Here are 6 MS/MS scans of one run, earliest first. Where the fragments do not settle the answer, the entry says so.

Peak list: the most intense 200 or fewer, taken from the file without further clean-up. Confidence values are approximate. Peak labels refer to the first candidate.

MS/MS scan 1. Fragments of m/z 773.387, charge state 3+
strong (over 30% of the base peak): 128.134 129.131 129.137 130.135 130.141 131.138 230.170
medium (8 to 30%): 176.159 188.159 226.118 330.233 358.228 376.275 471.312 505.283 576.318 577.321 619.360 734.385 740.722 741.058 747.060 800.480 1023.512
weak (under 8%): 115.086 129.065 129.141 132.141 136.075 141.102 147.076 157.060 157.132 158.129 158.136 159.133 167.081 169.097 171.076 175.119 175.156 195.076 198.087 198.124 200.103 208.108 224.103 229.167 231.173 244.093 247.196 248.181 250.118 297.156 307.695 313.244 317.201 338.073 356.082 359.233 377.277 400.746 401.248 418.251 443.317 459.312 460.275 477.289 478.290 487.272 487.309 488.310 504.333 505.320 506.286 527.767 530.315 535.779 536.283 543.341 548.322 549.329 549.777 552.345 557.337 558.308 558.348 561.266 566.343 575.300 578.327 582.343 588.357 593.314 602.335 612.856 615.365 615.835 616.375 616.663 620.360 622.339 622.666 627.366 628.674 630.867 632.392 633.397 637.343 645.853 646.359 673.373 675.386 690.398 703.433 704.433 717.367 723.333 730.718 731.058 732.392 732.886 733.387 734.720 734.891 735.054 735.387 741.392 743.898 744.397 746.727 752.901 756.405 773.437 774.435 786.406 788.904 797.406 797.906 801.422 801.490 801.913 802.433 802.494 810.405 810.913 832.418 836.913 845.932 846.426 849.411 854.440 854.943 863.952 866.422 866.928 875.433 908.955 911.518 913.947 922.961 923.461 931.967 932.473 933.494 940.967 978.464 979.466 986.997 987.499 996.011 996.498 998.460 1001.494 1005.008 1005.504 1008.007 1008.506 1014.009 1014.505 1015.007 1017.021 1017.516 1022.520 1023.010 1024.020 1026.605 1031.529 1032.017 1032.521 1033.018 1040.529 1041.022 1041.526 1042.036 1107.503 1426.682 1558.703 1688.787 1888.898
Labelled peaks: reporter at 128.134, reporter at 129.131, reporter at 129.137, reporter at 129.141, reporter at 130.135, reporter at 130.141, reporter at 131.138, reporter M+1 at 132.141, cleaved tag at 230.170, cleaved tag M+1 at 231.173, a(1) at 330.233, b(1) at 358.228, b(1) M+1 at 359.233, y(1) at 376.275, y(1) M+1 at 377.277, a(2) at 443.317, b(2) at 471.312, y(2)-H2O at 487.309, y(2)-H2O M+1 at 488.310, y(2) at 505.320, b(6)-H3PO4++ at 557.337, b(3) at 558.348, y(3)-NH3 at 602.335, y(3) at 619.360, y(3) M+1 at 620.360, b(4)-H3PO4 at 627.366, y(4)-NH3 at 717.367, y(8)++ at 732.886, y(8)++ M+1 at 733.387, y(4) at 734.385, p-H3PO4+++ at 740.722, p-H3PO4+++ M+1 at 741.058, p-H3PO4+++ M+2 at 741.392, b(9)-H3PO4++ at 743.898, b(9)-H3PO4++ M+1 at 744.397, b(5)-H3PO4 at 756.405, y(9)-NH3++ at 788.904, y(9)++ at 797.406, y(9)++ M+1 at 797.906, b(10)-H3PO4++ at 801.422, y(5) at 849.411, y(11)-H3PO4++ at 875.433, b(12)-H3PO4++ at 922.961, b(12)-H3PO4++ M+1 at 923.461, y(12)-H3PO4++ at 931.967, y(12)-H3PO4++ M+1 at 932.473, y(6) at 978.464, y(6) M+1 at 979.466, y(7) at 1107.503
Possible identities:
#1 (tmt)-QISS(ph)EK(tmt)EEDDNEK(tmt) [95%]
Share of listed intensity explained: 64% | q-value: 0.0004 | Precursor neutral mass: 2317.139 Da

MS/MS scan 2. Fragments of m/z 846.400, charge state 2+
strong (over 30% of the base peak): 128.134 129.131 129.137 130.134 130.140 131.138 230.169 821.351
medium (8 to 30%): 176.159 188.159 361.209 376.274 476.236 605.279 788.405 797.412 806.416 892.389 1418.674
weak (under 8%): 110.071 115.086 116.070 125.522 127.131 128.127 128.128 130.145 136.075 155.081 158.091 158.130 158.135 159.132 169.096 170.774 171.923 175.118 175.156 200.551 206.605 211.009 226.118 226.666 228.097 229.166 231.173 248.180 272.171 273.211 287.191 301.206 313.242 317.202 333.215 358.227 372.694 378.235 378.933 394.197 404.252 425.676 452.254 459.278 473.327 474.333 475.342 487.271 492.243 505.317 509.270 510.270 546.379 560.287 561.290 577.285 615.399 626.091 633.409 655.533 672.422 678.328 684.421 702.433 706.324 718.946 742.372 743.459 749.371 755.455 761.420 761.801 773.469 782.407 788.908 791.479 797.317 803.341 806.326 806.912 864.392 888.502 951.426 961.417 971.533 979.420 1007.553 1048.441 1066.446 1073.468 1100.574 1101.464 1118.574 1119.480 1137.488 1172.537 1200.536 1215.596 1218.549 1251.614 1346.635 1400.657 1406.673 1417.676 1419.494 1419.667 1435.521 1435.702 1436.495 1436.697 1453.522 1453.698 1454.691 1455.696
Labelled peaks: reporter at 127.131, reporter at 128.127, reporter at 128.128, reporter at 128.134, reporter at 129.131, reporter at 129.137, reporter at 130.134, reporter at 130.140, reporter at 130.145, reporter at 131.138, cleaved tag at 230.169, cleaved tag M+1 at 231.173, a(1) at 333.215, b(1) at 361.209, y(1) at 376.274, y(2) at 475.342, b(2) at 476.236, y(3) at 546.379, a(3) at 577.285, b(3) at 605.279, y(4)-H3PO4 at 615.399, a(4) at 678.328, y(5)-H3PO4 at 702.433, b(4) at 706.324, y(6)-H3PO4 at 773.469, p-H3PO4++ at 797.412, b(5)-H2O at 803.341, b(5) at 821.351, a(6) at 864.392, y(7)-H3PO4 at 888.502, b(6) at 892.389, a(7) at 951.426, b(7)-H2O at 961.417, b(7) at 979.420, b(8)-H3PO4 at 1048.441, b(9)-H3PO4 at 1119.480, b(10)-H3PO4 at 1218.549
Possible identities:
#1 (tmt)-MDETDASS(ph)AVK(tmt) [90%]
#2 (tmt)-MDETDAS(ph)SAVK(tmt) [10%]
Share of listed intensity explained: 75% | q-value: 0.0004 | Precursor neutral mass: 1690.785 Da

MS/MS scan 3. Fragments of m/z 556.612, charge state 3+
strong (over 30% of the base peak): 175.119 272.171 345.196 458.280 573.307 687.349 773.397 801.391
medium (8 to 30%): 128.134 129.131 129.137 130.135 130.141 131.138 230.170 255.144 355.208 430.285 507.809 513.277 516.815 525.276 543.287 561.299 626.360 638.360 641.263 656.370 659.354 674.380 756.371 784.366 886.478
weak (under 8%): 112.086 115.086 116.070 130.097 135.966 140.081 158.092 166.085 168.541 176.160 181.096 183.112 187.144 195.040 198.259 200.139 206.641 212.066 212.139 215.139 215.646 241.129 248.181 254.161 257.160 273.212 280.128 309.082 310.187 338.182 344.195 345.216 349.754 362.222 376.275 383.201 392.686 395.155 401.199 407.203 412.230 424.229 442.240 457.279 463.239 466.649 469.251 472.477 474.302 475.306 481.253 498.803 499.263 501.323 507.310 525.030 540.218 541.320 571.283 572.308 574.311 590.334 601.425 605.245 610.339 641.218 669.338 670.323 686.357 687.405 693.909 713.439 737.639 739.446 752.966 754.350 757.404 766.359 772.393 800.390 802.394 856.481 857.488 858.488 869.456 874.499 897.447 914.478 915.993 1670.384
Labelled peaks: immonium R-NH3 at 112.086, reporter at 128.134, reporter at 129.131, reporter at 129.137, reporter at 130.135, reporter at 130.141, reporter at 131.138, y(1)-NH3 at 158.092, y(1) at 175.119, internal IT-CO at 187.144, internal IT at 215.139, cleaved tag at 230.170, y(2)-H2O at 254.161, y(2)-NH3 at 255.144, y(2) at 272.171, b(1) at 345.196, y(3)-H3PO4 at 355.208, a(2) at 430.285, y(4)-H3PO4 at 442.240, b(2) at 458.280, y(4) at 540.218, y(5)-H3PO4 at 543.287, b(3) at 573.307, b(3) M+1 at 574.311, y(5) at 641.263, y(6)-H3PO4 at 656.370, a(4) at 659.354, b(4)-H2O at 669.338, b(4)-NH3 at 670.323, b(4) at 687.349, y(6) at 754.350, a(5) at 773.397, b(5)-NH3 at 784.366, b(5) at 801.391, b(5) M+1 at 802.394, a(6) at 886.478, b(6)-NH3 at 897.447, b(6) at 914.478
Possible identities:
#1 (tmt)-DIDNNLITST(ph)PR [95%]
Share of listed intensity explained: 68% | Precursor neutral mass: 1666.814 Da

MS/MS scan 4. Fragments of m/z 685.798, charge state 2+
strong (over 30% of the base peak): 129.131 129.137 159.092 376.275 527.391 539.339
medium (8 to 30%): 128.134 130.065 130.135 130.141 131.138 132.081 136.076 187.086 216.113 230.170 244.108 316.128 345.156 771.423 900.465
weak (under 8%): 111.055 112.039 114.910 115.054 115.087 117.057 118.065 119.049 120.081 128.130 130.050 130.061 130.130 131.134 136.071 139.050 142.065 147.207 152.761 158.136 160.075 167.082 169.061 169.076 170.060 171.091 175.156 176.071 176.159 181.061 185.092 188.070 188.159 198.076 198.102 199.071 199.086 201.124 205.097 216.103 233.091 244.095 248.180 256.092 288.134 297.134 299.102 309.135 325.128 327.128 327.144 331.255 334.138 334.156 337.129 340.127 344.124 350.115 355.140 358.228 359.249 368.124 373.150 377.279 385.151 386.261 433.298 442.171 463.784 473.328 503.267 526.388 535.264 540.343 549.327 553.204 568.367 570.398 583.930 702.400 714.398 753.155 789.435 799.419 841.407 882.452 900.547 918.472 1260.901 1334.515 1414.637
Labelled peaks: reporter at 128.130, reporter at 128.134, reporter at 129.131, reporter at 129.137, reporter at 130.130, reporter at 130.135, reporter at 130.141, reporter at 131.134, reporter at 131.138, immonium Y at 136.076, immonium W at 159.092, b(2)-H3PO4 at 169.061, internal GW-CO at 216.113, cleaved tag at 230.170, internal GW at 244.108, internal WE-CO at 288.134, internal WE at 316.128, b(3)-H3PO4 at 355.140, y(1)-NH3 at 359.249, internal GWE at 373.150, y(1) at 376.275, y(1) M+1 at 377.279, y(2) at 539.339, y(2) M+1 at 540.343, y(3) at 702.400, y(4)-H2O at 771.423, y(4) at 789.435, y(5)-H2O at 900.465, y(5) at 918.472
Possible identities:
#1 (ac)-S(ph)GWESYYK(tmt) [65%]
#2 (ac)-SGWES(ph)YYK(tmt) [35%]
Precursor neutral mass: 1369.581 Da

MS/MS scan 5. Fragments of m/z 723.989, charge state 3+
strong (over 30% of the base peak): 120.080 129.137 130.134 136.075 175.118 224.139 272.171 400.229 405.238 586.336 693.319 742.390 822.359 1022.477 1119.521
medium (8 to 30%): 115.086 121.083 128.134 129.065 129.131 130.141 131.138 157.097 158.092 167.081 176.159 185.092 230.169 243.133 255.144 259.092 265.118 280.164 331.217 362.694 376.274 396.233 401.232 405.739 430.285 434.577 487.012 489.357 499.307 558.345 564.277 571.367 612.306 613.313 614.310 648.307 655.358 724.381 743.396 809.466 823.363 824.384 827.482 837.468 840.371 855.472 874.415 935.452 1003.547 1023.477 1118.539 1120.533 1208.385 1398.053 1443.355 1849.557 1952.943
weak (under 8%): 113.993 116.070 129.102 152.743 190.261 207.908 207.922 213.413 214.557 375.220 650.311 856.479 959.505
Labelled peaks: reporter at 128.134, reporter at 129.131, reporter at 129.137, reporter at 130.134, reporter at 130.141, reporter at 131.138, immonium Y at 136.075, internal PS-CO at 157.097, y(1)-NH3 at 158.092, internal PS-H2O at 167.081, y(1) at 175.118, internal PS at 185.092, cleaved tag at 230.169, internal LE at 243.133, y(2)-NH3 at 255.144, internal EE at 259.092, y(2) at 272.171, b(1) at 331.217, b(2) at 430.285, b(3)-H3PO4 at 499.307, y(4) at 564.277, b(4)-H3PO4 at 586.336, y(5) at 693.319, y(6) at 822.359, y(6) M+1 at 823.363, b(6)-H3PO4 at 840.371, y(7) at 935.452, y(8) at 1022.477, y(8) M+1 at 1023.477, y(9) at 1119.521, y(9) M+1 at 1120.533
Possible identities:
#1 (tmt)-TVS(ph)SSS(ph)LPSLEEYEPR [40%]
#2 (tmt)-TVS(ph)SS(ph)SLPSLEEYEPR [25%]
#3 (tmt)-TVSS(ph)SS(ph)LPSLEEYEPR [10%]
#4 (tmt)-TVSS(ph)S(ph)SLPSLEEYEPR [10%]
Precursor neutral mass: 2168.945 Da

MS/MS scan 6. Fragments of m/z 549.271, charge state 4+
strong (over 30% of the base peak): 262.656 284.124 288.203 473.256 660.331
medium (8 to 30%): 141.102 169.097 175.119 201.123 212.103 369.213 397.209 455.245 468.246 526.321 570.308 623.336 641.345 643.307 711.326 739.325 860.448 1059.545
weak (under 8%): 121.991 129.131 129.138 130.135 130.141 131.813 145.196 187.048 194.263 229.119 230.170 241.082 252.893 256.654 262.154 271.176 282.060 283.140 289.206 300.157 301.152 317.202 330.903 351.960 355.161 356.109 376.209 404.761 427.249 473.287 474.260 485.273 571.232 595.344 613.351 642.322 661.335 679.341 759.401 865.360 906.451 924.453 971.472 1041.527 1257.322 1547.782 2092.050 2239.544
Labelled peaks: reporter at 129.131, reporter at 129.138, reporter at 130.135, reporter at 130.141, internal PA-CO at 141.102, internal PA at 169.097, y(1) at 175.119, internal TV at 201.123, internal DI at 229.119, cleaved tag at 230.170, y(2)-NH3 at 271.176, internal AQT-H2O at 283.140, internal PAD at 284.124, y(2) at 288.203, y(2) M+1 at 289.206, internal ADI at 300.157, internal AQT at 301.152, b(1) at 317.202, internal APAD at 355.161, internal PADI at 397.209, internal PADIA at 468.246, b(3)-H3PO4 at 473.256, b(3)-H3PO4 M+1 at 474.260, b(4)-H3PO4 at 570.308, b(3) at 571.232, b(5)-H3PO4 at 641.345, y(5)-H2O at 642.322, y(5)-NH3 at 643.307, y(5) at 660.331, y(5) M+1 at 661.335, a(5) at 711.326, b(5) at 739.325, y(6) at 759.401, y(7) at 860.448, y(8)-NH3 at 971.472, y(9)-H2O at 1041.527, y(9) at 1059.545
Possible identities:
#1 (tmt)-SSS(ph)PAPADIAQTVQEDLR [60%]
#2 (tmt)-SS(ph)SPAPADIAQTVQEDLR [35%]
Precursor neutral mass: 2193.055 Da

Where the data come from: Sample organism: Homo sapiens. The sample: material: biliary tract cancer cells; strain: KKU-055; time: 30 min; extract: Fe(III)-IMAC phosphopeptide enrichment. The protease here was trypsin. The instrument in this experiment was Q Exactive.